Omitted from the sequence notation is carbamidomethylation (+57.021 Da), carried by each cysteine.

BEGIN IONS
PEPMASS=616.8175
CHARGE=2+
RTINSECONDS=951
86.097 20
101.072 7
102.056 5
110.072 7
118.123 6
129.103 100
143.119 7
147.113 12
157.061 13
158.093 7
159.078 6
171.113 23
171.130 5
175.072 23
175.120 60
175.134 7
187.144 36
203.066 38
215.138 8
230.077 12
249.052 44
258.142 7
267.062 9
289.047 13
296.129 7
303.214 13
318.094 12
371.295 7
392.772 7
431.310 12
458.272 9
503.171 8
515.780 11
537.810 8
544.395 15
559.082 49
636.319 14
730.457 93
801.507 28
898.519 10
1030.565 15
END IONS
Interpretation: SDDNADALKKR
Conf.: very strong, 99%
Other candidates: none close
PTMs: none
Calculated mass: 1231.6157 Da
Precursor mass error: +3.9 ppm
Matched intensity: 45%
Cleavages seen: 7 of 10
From protein: Adenylate kinase (ADK1, P07170)
Residues: 168-178
Taxon: Saccharomyces cerevisiae
Marked peaks:
ion	m/z
immonium L/I	86.10
y1-NH3	158.09
a2	175.07
y1	175.12
b2	203.07
int(DN)	230.08
y2	303.21
b3	318.09
y3	431.31
y8^2	458.27
b5	503.17
y9^2	515.78
y4	544.40
y6	730.46
y8-NH3	898.52
y9	1030.57

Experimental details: Sample organism: Saccharomyces cerevisiae. Sample conditions: strain: S288C (BY4741); material: cells; extract: anti-MYC immunoprecipitate. Proteins were cut into peptides with trypsin. Which instrument? Q Exactive HF.